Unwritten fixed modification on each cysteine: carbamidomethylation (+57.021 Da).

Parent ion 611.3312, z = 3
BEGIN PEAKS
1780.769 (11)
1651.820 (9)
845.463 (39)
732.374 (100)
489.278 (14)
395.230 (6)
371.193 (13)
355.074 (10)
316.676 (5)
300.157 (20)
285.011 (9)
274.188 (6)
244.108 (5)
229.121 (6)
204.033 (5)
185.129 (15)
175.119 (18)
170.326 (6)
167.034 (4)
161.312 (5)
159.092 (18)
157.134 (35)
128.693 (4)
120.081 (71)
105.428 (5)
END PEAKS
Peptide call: ALIDAIENFLGWNTVR (confidence 90%)
Elemental formula: C84H130N22O24; Error: +4.9 ppm; Matched intensity: 79%; Cleavages seen: 6 of 15; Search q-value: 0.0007; Source protein: Redox-sensing transcriptional repressor Rex (rex, A0AAE6ISE7); Protein positions: 70-85; Measured neutral mass: 1830.972 Da
Fragment matches: 175.119 -> y1 +R, 274.188 -> y2 +V, 489.278 -> y4 +NT, 732.374 -> y6 +GW, 845.463 -> y7 +L, 185.129 -> b2 +AL, 395.230 -> b4-H2O, 157.134 -> a2, 244.108 -> int GW, 300.157 -> int IDA, 120.081 -> imm(F), 159.092 -> imm(W)

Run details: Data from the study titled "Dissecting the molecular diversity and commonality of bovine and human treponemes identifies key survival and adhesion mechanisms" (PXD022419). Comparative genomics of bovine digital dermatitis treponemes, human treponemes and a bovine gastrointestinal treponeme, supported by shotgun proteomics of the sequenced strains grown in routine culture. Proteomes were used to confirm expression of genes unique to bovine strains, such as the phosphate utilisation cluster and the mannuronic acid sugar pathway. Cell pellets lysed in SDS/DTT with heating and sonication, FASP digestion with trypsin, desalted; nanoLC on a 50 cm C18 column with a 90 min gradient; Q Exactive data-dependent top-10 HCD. Sample conditions: material: cell pellet. The proteins underwent trypsin digestion. The peptides were measured on Q Exactive.